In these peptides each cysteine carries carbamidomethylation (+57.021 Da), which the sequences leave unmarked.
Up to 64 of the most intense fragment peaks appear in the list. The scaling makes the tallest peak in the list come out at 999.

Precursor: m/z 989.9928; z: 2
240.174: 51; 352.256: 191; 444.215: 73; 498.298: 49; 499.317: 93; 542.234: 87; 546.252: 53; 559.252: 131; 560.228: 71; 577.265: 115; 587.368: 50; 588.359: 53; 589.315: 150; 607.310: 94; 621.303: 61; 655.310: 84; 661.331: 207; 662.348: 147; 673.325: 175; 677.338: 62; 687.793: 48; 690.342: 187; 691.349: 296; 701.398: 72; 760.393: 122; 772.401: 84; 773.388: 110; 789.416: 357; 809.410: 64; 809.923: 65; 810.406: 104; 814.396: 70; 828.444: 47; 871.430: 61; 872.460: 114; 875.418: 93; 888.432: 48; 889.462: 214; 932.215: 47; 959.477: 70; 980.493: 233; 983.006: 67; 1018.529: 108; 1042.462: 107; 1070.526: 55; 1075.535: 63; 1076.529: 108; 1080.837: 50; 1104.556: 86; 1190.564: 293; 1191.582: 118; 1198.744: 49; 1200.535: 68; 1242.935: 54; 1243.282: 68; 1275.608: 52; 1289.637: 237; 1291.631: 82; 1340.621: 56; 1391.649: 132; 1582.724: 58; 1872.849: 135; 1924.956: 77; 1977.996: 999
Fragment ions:
- y6, 661.331
- y7, 760.393
- y8, 875.418
- y10, 1075.535
- y11, 1190.564
- y12, 1289.637
- y15++, 809.410
- b5, 577.265
- b6, 690.342
- b7, 789.416
- b10, 1104.556
- b5-H2O, 559.252
- b5-NH3, 560.228
- b6-NH3, 673.325
- b7-NH3, 772.401
- a6, 662.348
Proposed peptides:
#1 DFVTNLVN[Deamidated]SLDVGSDNIR | 90%
Mass error: +3.4 ppm | Explained intensity: 32% | Backbone bonds with an ion: 8 of 17 | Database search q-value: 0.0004 | Species: Mus musculus | Order not fixed by the main ion series: D1-V3, T4-N5, S9-L10, G13-R18

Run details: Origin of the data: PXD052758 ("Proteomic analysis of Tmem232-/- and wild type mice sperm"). The sample originates from Mus musculus. Sample details: material: sperm from caudal epididymis; time: 8 weeks old; multiplexed genotypes: Tmem232 knockout and wild type. For digestion, trypsin was used. The mass spectrometer used for acquisition was timsTOF Pro. Where isotope peaks gave a fragment's charge, it was converted to its singly charged m/z.